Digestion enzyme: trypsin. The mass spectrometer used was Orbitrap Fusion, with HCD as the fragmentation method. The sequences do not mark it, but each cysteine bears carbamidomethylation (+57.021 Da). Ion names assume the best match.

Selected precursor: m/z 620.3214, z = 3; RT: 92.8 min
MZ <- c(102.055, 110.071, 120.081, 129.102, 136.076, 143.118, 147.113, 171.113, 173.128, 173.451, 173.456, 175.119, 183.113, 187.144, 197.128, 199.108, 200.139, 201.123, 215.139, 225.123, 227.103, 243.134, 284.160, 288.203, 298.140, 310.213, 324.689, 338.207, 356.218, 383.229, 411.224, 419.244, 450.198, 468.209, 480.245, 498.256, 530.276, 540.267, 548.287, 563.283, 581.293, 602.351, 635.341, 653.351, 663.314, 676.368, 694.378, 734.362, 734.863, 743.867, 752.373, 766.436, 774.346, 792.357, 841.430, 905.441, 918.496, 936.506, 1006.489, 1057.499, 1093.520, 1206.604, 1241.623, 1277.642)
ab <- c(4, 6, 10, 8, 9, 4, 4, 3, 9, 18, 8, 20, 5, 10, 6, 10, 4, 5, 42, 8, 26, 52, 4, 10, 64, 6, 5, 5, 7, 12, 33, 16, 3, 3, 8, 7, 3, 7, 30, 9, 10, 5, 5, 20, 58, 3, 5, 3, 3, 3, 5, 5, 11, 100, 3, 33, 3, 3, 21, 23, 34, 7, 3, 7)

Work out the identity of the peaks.
175.119 y1
288.203 y2
419.244 y3
548.287 y4
663.314 y5
792.357 y6
905.441 y7
1006.489 y8
1093.520 y9
1206.604 y10
1277.642 y11
752.373 y13(2+)
243.134 b2
356.218 b3
653.351 b6
766.436 b7
530.276 y4-H2O
774.346 y6-H2O
225.123 b2-H2O
338.207 b3-H2O
635.341 b6-H2O
936.506 b9-H2O
102.055 a1
215.139 a2
173.128 int LS-CO
183.113 int LS-H2O
199.108 int PE-CO
201.123 int LS
227.103 int PE
298.140 int PEA
411.224 int IPEA
498.256 int PEALS

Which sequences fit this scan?
ELIPEALSTLEDEMLR
P(correct): 99%

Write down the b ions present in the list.
b2, b3, b6 and b7.